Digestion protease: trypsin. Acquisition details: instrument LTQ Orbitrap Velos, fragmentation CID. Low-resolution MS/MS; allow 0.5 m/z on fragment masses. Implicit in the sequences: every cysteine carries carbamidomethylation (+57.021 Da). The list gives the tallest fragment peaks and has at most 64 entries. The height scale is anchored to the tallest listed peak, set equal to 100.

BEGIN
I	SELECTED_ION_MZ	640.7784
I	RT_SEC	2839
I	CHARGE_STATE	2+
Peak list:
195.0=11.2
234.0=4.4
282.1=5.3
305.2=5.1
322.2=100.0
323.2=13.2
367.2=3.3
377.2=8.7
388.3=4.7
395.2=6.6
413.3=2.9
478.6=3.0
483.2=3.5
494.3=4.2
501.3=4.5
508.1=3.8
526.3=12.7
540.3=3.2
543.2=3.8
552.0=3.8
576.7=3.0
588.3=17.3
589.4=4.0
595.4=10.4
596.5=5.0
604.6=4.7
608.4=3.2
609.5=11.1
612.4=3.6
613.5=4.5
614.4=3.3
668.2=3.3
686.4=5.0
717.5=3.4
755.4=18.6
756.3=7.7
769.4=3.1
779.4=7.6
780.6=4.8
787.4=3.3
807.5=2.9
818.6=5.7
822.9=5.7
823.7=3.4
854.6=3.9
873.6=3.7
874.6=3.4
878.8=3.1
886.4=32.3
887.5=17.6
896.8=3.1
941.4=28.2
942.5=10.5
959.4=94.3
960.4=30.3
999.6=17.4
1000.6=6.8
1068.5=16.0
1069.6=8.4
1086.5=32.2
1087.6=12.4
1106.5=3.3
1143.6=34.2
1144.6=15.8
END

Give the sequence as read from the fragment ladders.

A neutral mass of 1279.542 Da follows from the precursor at m/z 640.7784 with charge 2+.

y series, reading in from the C-terminus, initial value water plus a proton (19.018):
y2 322.2: +303.2 = possibly F + R, or M(+15.99) + R
y4 494.3: +172.1 = possibly A + T, or D + G
y5 595.4: +101.1 = T
y6 755.4: +160.0 = C(+57.02)
y7 886.4: +131.0 = M
y8 999.6: +113.2 = L/I
y9 1086.5: +86.9 = S
y10 1143.6: +57.1 = G
Delta mass, final y ion to intact peptide (MH+): 136.9 = H

b ladder from the N-terminus, baseline proton = 1.007:
b2 195.0: +194.0 = possibly G + H, or P + P
b3 282.1: +87.1 = S
b4 395.2: +113.1 = L/I
b5 526.3: +131.1 = M
b6 686.4: +160.1 = C(+57.02)
b7 787.4: +101.0 = T
b9 959.4: +172.0 = possibly A + T, or D + G
b10 1106.5: +147.1 = F
Remainder from the last b ion to MH+ minus water: 156.0 = R

The steps fix HGSLMCT<172.0>FR, where a mass stands for residues that they leave open. Each L may be isoleucine.

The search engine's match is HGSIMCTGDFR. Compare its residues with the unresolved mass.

172.0 = GD (calculated 172.048)
The whole peptide comes to 1279.544 Da, against 1279.542 measured.

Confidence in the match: 99%
Peak assignments:
b2+ 195.0
b3+ 282.1
y2-NH3+ 305.2
y2+ 322.2
a4+ 367.2
b4-H2O+ 377.2
b4+ 395.2
y4+ 494.3
b5+ 526.3
y5+ 595.4
y5+ 13C 596.5
b6+ 686.4
y6+ 755.4
y6+ 13C 756.3
b7-H2O+ 769.4
b7+ 787.4
y7+ 886.4
y7+ 13C 887.5
b9-H2O+ 941.4
b9-H2O+ 13C 942.5
b9+ 959.4
b9+ 13C 960.4
y8+ 999.6
y8+ 13C 1000.6
y9-H2O+ 1068.5
y9-H2O+ 13C 1069.6
y9+ 1086.5
y9+ 13C 1087.6
b10+ 1106.5
y10+ 1143.6
y10+ 13C 1144.6